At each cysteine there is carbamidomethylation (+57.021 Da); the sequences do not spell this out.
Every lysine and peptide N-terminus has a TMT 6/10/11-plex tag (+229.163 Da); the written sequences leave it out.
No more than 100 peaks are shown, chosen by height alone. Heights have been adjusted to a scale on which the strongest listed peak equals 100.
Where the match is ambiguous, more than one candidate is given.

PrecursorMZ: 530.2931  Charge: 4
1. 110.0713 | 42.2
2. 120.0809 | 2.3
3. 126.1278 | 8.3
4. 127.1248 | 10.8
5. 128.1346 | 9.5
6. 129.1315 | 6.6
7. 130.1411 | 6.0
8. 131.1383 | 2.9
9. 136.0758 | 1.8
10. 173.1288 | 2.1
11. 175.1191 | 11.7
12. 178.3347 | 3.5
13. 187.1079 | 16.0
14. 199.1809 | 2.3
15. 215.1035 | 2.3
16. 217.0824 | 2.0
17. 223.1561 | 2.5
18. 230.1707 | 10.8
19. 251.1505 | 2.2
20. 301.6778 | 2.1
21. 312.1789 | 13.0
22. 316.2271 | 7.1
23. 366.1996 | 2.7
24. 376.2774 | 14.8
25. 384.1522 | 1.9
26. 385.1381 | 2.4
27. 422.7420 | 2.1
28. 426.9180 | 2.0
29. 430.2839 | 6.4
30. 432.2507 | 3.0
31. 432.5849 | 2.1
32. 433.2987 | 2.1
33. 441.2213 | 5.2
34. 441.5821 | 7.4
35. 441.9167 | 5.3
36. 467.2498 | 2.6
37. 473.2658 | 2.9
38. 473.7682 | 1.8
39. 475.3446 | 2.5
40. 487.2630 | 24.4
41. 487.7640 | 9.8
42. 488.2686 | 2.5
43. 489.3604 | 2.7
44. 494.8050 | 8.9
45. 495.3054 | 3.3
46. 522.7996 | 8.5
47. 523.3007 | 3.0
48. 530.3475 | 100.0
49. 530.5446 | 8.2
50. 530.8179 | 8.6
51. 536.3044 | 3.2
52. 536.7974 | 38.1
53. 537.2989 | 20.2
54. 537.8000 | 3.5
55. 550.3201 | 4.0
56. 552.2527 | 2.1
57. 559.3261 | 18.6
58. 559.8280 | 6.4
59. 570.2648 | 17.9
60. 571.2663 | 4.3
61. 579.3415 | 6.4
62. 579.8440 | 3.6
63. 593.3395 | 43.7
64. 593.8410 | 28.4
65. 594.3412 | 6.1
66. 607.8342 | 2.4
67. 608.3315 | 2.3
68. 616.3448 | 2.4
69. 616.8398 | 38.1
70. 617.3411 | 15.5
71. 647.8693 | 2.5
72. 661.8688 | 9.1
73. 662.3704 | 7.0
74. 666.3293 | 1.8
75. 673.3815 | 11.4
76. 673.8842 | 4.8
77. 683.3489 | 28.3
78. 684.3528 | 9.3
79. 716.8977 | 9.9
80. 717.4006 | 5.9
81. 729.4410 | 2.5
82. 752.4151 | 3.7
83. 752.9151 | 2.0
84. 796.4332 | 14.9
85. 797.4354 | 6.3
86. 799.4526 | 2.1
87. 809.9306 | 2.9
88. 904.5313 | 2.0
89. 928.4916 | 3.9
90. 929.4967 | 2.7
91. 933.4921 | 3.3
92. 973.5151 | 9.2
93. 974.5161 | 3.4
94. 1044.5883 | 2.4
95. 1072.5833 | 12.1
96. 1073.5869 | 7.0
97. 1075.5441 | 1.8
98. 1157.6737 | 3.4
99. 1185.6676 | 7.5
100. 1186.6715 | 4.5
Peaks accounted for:
110.0713  imm H
126.1278  reporter
127.1248  reporter
128.1346  reporter
129.1315  reporter
130.1411  reporter
131.1383  reporter
175.1191  y1
223.1561  int(IH-28)
230.1707  tag ion
251.1505  int(IH)
301.6778  b3^2
312.1789  y2
366.1996  b4^2
422.7420  b5^2
441.2213  y3
441.5821  b9^3
441.9167  b9^3 isotope
467.2498  y7^2
487.2630  b6^2
487.7640  b6^2 isotope
488.2686  b6^2 2nd isotope
536.7974  b7^2
537.2989  b7^2 isotope
537.8000  b7^2 2nd isotope
552.2527  y4-18
570.2648  y4
571.2663  y4 isotope
593.3395  b8^2
593.8410  b8^2 isotope
594.3412  b8^2 2nd isotope
661.8688  b9^2
662.3704  b9^2 isotope
683.3489  y5
684.3528  y5 isotope
796.4332  y6
797.4354  y6 isotope
933.4921  y7
973.5151  b6
974.5161  b6 isotope
1044.5883  a7
1072.5833  b7
1073.5869  b7 isotope
1157.6737  a8
1185.6676  b8
1186.6715  b8 isotope
Candidate: TRDELEVIHLIEEHR
Conf.: 99%
Next best: none
Formula: C89[13C]4H153N26[15N]O29
Theoretical neutral mass: 2117.1432 Da
Mass error: +0.0 ppm
Matched intensity: 55%
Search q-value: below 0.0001
Source protein: RNA-binding protein RO60 (RO60, P10155)
Location: 238-252
Organism: Homo sapiens
Precursor neutral mass: 2117.143 Da
Residues whose order the peaks leave open: T1-D3

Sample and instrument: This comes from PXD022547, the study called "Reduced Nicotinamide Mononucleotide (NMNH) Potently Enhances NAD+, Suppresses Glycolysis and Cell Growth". Source species: Homo sapiens. Experimental condition: material: cultured cells. The proteins underwent trypsin digestion. The instrument was Orbitrap Fusion Lumos, and the fragmentation method was HCD.